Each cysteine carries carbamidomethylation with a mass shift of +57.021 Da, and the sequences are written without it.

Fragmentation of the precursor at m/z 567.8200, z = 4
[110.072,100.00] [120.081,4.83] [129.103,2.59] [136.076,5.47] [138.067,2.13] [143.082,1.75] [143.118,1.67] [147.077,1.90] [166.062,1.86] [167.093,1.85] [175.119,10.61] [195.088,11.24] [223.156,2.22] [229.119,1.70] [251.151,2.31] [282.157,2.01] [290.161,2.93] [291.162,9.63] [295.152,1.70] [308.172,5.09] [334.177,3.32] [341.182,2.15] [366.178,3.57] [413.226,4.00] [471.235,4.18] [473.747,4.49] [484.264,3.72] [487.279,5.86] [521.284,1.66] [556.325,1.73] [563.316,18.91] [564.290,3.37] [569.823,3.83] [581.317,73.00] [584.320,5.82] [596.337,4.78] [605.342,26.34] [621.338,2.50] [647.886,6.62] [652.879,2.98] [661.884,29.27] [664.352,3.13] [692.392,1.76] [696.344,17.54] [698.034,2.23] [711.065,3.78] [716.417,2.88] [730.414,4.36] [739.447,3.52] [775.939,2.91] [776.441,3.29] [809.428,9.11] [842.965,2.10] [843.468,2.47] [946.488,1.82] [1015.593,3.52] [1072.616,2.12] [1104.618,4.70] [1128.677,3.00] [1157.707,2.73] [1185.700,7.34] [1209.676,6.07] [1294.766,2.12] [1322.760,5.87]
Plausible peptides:
1. HGLYLPTRVTAIHIDPATHR: firm
Modifications: none
Molecular formula: C102H162N32O27
Calculated mass: 2267.2287 Da
Matched intensity: 85%
Cleavages seen: 14 of 19
From protein: Fatty acid synthase (FASN, P49327)
Protein positions: 1044-1063
Species: Homo sapiens
Observed mass: 2267.251 Da
Stretches of unproven order: P6-T10, T18-H19
Ion assignments: 110.072 [Imm-H], 136.076 [Imm-Y], 167.093 [a2], 175.119 [y1], 195.088 [b2], 223.156 [internal-IH-28], 229.119 [internal-ID], 251.151 [internal-IH], 282.157 [y5-18^2+], 290.161 [b3-18], 291.162 [y5^2+], 295.152 [y2-17], 308.172 [b3], 334.177 [internal-GLY], 366.178 [internal-HID], 413.226 [y3], 471.235 [b4], 473.747 [y8^2+], 484.264 [y4], 487.279 [b13^3+], 521.284 [y9-18^2+], 556.325 [a5], 563.316 [b15^3+], 564.290 [y5-17], 569.823 [b10^2+], 581.317 [y5], 584.320 [b5], 596.337 [b11-18^2+], 605.342 [b11^2+], 652.879 [b12-18^2+], 661.884 [b12^2+], 696.344 [y6], 711.065 [y19^3+], 730.414 [b13^2+], 809.428 [y7], 842.965 [y15^2+], 843.468 [y15^2+ M+1], 946.488 [y8], 1209.676 [b11], 1294.766 [a12], 1322.760 [b12]

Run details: The sample is from Homo sapiens. Conditions of this sample: strain: HEK293; material: cells; fraction: 09. Proteins were digested with trypsin. Which fragmentation method? HCD.